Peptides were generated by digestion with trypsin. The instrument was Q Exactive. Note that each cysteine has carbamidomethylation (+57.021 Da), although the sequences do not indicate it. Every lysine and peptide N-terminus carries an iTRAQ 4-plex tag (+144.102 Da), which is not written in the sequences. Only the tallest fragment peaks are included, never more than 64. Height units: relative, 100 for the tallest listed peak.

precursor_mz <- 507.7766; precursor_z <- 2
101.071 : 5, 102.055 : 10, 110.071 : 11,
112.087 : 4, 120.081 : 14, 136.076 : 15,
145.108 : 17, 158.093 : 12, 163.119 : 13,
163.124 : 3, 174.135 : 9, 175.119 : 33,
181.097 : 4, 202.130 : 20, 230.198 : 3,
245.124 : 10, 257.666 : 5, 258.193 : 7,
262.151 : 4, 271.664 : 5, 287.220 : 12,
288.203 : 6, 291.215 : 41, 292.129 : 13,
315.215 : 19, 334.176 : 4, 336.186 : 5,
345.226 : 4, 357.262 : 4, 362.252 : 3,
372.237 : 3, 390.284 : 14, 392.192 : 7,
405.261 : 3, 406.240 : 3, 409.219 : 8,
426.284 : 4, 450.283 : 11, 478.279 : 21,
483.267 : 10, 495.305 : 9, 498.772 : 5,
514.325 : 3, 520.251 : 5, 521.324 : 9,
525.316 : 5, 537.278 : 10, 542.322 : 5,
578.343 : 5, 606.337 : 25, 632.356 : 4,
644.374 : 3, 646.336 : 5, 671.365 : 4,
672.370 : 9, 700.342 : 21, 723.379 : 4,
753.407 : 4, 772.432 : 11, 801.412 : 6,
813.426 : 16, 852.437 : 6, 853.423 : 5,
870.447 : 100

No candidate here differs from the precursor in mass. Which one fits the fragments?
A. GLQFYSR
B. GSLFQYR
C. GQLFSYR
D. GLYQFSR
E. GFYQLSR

D.

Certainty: near certain
Peaks accounted for: {"imm. Q": 101.071, "imm. R-NH3": 112.087, "imm. F": 120.081, "imm. Y": 136.076, "tag ion": 145.108, "y1-NH3": 158.093, "a1": 174.135, "y1": 175.119, "b1": 202.130, "y2-NH3": 245.124, "y2": 262.151, "a2": 287.220, "int YQ": 292.129, "b2": 315.215, "y3-NH3": 392.192, "y3": 409.219, "a3": 450.283, "b3": 478.279, "prec-H2O++": 498.772, "y4-NH3": 520.251, "y4": 537.278, "a4": 578.343, "b4": 606.337, "y5": 700.342, "b5": 753.407, "y6": 813.426}